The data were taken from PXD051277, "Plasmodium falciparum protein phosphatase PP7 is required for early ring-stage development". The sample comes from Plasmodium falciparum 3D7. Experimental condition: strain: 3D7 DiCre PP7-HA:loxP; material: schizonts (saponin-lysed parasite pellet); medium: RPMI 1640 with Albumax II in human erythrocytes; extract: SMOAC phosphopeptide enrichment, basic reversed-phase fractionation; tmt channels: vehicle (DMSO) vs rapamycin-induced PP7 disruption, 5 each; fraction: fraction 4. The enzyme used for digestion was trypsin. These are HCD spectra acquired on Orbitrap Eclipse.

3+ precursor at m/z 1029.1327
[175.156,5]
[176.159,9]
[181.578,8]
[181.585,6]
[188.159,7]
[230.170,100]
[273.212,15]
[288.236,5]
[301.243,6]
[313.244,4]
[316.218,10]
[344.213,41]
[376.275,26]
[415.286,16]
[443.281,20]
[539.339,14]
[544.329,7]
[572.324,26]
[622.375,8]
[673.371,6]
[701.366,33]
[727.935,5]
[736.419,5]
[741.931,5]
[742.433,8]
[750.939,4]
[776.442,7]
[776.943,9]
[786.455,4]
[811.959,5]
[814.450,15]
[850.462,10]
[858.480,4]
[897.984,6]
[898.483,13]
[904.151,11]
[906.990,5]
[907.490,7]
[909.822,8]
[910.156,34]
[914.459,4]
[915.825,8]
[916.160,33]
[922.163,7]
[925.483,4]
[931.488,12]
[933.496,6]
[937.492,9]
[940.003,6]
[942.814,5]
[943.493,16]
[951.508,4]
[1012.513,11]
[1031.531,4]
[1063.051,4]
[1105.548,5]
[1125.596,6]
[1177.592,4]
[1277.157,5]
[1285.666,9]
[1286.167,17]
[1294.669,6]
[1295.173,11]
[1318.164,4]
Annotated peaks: no assignments
Best match: unassigned
Measured neutral mass: 3084.376 Da